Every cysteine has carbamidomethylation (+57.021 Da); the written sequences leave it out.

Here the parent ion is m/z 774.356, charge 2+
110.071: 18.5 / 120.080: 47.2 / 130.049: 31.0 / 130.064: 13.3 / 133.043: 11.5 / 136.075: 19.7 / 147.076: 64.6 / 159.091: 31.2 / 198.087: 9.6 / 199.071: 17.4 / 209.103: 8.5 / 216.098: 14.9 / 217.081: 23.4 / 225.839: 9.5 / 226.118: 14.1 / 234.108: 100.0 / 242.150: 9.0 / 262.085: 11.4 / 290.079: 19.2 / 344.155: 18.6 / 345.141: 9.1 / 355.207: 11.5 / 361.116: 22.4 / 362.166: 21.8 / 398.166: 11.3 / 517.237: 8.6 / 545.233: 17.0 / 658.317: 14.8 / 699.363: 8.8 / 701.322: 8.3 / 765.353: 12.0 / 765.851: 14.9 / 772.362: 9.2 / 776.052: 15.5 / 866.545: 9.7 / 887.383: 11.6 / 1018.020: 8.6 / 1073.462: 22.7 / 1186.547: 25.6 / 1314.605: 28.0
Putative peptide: DPQGFINDWLQSQ
Probability: 0.99
PTMs: none
Chemical formula: C69H98N18O23
Calculated monoisotopic mass: 1546.7052 Da
Explained intensity: 72%
Bonds covered: 9 of 12
Protein's organism: Homo sapiens
Observed mass: 1546.697 Da
Order not shown by the fragments: D1-G4
Ion assignments:
120.080 F immonium
130.049 y1-17
147.076 y1
159.091 W immonium
216.098 y2-18
217.081 y2-17
226.118 internal PQ
234.108 y2
242.150 internal LQ
344.155 y3-18
345.141 y3-17
362.166 y3
398.166 b4
517.237 a5
545.233 b5
658.317 b6
765.353 parent-18^2
765.851 parent-17^2
772.362 b7
887.383 b8
1073.462 b9
1186.547 b10
1314.605 b11

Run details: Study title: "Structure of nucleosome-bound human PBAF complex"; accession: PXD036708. The sample is from Homo sapiens. The digestion used trypsin. Run on Q Exactive, fragmented with HCD.